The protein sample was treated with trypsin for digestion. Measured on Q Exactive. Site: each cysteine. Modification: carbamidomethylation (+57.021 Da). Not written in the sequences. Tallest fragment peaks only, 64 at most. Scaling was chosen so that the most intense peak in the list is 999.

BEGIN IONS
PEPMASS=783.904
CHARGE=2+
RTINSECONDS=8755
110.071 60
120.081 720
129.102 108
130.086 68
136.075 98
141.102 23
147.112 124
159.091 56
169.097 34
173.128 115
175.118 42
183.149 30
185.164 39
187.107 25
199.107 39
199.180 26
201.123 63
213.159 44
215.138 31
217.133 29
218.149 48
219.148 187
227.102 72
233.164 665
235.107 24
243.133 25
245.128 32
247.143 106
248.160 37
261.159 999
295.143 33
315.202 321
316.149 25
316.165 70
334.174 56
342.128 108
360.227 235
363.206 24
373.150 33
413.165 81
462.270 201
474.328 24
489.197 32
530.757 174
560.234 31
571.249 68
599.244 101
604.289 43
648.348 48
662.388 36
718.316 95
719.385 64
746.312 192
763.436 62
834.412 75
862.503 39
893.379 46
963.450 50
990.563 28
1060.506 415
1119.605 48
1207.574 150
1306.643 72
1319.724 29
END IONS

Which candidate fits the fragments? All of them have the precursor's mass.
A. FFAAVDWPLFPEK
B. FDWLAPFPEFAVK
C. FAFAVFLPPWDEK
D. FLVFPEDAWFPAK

Best fit: D
A count of matched b and y ions gives 2 for A, 1 for B, 2 for C and 15 for D.

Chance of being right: 99%
Annotated peaks: b2+ 261.159, imm(F) 120.081, a2+ 233.164, y9+ 1060.506, y3+ 315.202, b3+ 360.227, y4+ 462.270, PEDAWF internal 746.312, y9++ 530.757, y10+ 1207.574, y1+ 147.112, y1-H2O+ 129.102, PED internal 342.128, PEDAW internal 599.244, PEDA internal 413.165, y7+ 834.412, PE internal 227.102, y11+ 1306.643, FPA internal 316.165, y1-NH3+ 130.086, y6+ 719.385, y2-NH3+ 201.123, imm(W) 159.091, y8+ 963.450, y2+ 218.149, y5+ 648.348, LV internal 213.159, y10++ 604.289, PE-CO internal 199.107, LV-CO internal 185.164, PA internal 169.097, DAW internal 373.150, FP internal 245.128, FPED internal 489.197, FP-CO internal 217.133, PA-CO internal 141.102
Probable co-eluting peptide: VFSIEQVTGMLLTK, charge 2, m/z 783.43; its peaks: b2+ 247.143, y2+ 248.160, b3+ 334.174, y4+ 474.328, y6+ 662.388, y7+ 763.436, y8+ 862.503, y9+ 990.563, y10+ 1119.605, y12+ 1319.724